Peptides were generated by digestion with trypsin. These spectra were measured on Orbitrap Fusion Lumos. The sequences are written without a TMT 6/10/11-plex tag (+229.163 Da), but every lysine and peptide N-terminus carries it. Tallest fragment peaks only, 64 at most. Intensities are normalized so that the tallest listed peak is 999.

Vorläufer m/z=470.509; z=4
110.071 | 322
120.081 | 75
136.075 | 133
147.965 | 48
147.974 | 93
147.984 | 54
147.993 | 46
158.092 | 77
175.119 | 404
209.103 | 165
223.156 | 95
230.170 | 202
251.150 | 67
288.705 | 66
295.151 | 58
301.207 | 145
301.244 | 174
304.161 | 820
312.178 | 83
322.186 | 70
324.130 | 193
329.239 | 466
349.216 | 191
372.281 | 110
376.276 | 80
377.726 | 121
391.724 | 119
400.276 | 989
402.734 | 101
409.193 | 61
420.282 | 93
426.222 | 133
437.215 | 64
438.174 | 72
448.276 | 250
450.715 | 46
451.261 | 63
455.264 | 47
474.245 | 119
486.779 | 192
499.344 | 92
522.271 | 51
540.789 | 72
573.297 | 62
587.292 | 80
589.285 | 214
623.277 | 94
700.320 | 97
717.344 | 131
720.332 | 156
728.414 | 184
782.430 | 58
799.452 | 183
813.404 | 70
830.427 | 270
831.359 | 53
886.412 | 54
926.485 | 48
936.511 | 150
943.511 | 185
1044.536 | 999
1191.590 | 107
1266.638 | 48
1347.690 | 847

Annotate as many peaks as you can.
400.276 (b2); 329.239 (b1); 175.119 (y1); 110.071 (H immonium); 830.427 (y6); 589.285 (y4); 230.170 (whole tag); 324.130 (int DAH); 943.511 (y7); 728.414 (b5); 799.452 (b6); 301.244 (a1); 209.103 (int AH); 936.511 (b7); 136.075 (Y immonium); 426.222 (y3); 717.344 (y5); 372.281 (a2); 700.320 (y5-NH3); 223.156 (int HL-CO); 499.344 (b3); 312.178 (y2); 158.092 (y1-NH3); 438.174 (int NDAH); 540.789 (y8++); 813.404 (y6-NH3); 322.186 (int AHL); 251.150 (int HL); 437.215 (int DAHL); 409.193 (y3-NH3); 782.430 (b6-NH3); 926.485 (y7-NH3); 1266.638 (y10)

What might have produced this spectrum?
VAVNDAHLLQYNHR
Reliability: high

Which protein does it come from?
Galectin-3 (LGALS3, P38486), residues 257 to 270; it is shared, with other genes numbering 1.

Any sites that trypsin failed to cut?
None present.

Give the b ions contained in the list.
b1, b2, b3, b5, b6 and b7.

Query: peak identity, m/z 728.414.
The signal at m/z 728.414 corresponds to b5, namely the first 5 residues (VAVND), charge 1+.